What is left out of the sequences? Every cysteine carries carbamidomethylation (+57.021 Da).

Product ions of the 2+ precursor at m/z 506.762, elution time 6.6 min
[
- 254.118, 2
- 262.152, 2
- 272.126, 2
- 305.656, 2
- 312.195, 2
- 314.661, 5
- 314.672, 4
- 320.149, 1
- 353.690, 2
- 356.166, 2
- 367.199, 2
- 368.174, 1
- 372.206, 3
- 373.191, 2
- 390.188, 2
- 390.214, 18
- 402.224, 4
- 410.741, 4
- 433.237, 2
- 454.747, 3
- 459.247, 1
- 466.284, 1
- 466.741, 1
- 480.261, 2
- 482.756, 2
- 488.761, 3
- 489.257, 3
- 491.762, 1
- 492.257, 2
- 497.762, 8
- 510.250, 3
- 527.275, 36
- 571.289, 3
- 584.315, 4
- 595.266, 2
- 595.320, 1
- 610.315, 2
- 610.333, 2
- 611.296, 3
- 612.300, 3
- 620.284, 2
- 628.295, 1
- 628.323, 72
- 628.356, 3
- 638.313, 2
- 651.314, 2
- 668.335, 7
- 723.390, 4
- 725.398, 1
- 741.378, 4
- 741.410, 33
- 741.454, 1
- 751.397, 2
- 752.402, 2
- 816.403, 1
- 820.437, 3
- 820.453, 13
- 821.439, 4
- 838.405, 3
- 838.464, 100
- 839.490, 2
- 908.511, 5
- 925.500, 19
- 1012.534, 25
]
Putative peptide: SSPLTHQSR
Chance of being right: 99%
Modifications: none | Monoisotopic mass: 1011.5098 Da | Explained intensity: 77% | Bond coverage: 8 of 8 | Observed mass: 1011.509 Da
Peak assignments: 262.152 -> y2, 390.214 -> y3, 527.275 -> y4, 628.323 -> y5, 314.661 -> y5 2+, 741.410 -> y6, 838.464 -> y7, 925.500 -> y8, 272.126 -> b3, 838.405 -> b8, 372.206 -> y3-H2O, 373.191 -> y3-NH3, 510.250 -> y4-NH3, 610.315 -> y5-H2O, 611.296 -> y5-NH3, 305.656 -> y5-H2O 2+, 723.390 -> y6-H2O, 820.437 -> y7-H2O, 821.439 -> y7-NH3, 254.118 -> b3-H2O, 367.199 -> b4-H2O, 497.762 -> precursor-H2O 2+, 1012.534 -> precursor, 312.195 -> int PLT, 480.261 -> int LTHQ

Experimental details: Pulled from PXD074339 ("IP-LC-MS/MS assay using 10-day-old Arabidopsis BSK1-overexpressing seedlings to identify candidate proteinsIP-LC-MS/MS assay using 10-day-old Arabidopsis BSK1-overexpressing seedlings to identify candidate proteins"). The sample was prepared from Arabidopsis thaliana. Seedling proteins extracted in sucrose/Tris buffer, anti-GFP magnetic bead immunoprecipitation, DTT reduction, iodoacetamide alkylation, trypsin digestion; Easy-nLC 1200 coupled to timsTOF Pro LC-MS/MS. Recorded for this sample: material: seedlings; time: 10 days; extract: anti-GFP immunoprecipitation. Digestion: trypsin. Fragmentation by CID; spectra measured on timsTOF Pro.